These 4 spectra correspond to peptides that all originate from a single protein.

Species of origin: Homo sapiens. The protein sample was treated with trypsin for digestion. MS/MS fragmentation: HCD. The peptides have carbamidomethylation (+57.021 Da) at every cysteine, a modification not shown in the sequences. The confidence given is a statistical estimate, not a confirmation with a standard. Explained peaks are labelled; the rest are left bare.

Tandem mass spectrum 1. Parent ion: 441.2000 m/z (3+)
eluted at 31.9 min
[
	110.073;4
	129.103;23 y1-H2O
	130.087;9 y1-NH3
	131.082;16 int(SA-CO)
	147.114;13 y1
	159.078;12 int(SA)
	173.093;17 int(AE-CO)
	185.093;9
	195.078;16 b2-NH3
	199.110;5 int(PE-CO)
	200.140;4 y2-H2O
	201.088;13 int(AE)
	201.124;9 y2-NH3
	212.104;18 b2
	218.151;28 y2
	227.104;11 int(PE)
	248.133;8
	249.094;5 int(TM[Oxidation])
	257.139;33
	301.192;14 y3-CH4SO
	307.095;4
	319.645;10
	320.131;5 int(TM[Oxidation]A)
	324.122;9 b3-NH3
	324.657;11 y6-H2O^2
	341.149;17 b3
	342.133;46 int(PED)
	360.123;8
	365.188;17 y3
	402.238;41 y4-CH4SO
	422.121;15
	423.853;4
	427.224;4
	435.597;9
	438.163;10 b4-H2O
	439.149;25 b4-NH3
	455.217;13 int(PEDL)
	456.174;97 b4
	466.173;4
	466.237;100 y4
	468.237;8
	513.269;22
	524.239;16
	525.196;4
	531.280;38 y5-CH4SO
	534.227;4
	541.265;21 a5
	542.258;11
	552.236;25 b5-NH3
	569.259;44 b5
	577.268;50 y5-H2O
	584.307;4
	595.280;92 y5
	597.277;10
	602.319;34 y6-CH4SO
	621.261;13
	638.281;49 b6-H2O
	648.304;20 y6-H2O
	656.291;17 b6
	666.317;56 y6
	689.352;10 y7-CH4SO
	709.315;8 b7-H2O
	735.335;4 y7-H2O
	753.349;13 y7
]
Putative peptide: NPEDLSAETM[Oxidation]AK (fairly high)

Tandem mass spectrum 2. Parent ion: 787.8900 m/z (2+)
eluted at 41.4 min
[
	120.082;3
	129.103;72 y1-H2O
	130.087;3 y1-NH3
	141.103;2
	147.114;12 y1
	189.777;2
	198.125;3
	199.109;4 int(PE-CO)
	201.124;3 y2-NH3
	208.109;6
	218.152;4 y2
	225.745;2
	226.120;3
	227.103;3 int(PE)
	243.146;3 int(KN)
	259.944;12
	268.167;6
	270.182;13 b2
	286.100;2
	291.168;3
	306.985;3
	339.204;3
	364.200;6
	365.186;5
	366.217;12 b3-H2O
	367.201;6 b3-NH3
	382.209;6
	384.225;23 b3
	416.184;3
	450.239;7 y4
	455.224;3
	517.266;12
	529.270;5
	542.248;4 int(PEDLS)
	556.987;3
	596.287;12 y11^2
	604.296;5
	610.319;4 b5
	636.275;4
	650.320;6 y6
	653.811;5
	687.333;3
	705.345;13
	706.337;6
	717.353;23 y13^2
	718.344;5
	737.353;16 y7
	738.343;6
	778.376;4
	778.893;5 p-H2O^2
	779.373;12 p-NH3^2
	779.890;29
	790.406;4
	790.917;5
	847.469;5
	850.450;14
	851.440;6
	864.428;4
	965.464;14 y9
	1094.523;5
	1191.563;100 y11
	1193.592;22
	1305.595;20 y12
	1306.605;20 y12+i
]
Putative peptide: [Acetyl]-VKNPEDLSAETMAK (fairly high)

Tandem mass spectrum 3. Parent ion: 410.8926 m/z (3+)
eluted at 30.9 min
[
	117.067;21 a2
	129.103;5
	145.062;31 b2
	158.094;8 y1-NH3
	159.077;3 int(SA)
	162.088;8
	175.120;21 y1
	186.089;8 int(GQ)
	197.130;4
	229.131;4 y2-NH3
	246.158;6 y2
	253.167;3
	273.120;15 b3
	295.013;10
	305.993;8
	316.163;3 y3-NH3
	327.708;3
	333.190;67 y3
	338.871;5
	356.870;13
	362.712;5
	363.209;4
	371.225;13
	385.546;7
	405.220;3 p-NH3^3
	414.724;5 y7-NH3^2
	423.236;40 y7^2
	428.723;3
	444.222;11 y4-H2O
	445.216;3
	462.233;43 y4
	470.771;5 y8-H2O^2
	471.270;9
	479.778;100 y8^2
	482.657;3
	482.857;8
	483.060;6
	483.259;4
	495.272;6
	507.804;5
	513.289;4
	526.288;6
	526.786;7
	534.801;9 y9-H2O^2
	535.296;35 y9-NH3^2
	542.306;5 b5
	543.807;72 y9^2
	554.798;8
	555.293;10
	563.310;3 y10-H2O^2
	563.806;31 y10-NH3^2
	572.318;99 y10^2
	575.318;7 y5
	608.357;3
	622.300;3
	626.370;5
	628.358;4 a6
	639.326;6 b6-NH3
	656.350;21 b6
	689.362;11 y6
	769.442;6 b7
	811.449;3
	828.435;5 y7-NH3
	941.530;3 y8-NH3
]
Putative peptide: SGQIRNLESAR (high)

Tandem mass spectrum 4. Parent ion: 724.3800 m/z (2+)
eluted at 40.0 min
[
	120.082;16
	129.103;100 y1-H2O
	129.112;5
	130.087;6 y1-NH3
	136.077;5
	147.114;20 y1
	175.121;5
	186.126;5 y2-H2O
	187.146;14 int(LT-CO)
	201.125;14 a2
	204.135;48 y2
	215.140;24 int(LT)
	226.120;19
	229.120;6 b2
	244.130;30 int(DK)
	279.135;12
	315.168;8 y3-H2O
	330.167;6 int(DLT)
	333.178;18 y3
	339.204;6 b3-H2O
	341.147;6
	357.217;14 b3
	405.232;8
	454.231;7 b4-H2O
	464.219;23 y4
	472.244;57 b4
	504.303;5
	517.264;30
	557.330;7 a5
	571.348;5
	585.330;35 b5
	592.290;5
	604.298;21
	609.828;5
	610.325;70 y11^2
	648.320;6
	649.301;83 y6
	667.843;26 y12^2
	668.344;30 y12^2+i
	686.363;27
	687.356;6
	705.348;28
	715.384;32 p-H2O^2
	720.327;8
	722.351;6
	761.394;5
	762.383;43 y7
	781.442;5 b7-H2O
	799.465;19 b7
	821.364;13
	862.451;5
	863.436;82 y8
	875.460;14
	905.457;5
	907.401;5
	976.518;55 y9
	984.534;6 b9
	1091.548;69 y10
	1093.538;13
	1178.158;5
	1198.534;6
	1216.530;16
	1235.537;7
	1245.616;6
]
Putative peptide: LDKDLTIGQMQ[Deamidated]GK (high)

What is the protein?
Protein phosphatase methylesterase 1 (PPME1, Q9Y570).

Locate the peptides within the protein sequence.
VKNPEDLSAETMAK (120-133), NPEDLSAETMAK (122-133), SGQIRNLESAR (218-228), LDKDLTIGQMQGK (326-338).

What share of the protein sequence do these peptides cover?
They cover 38 of 386 residues (10%).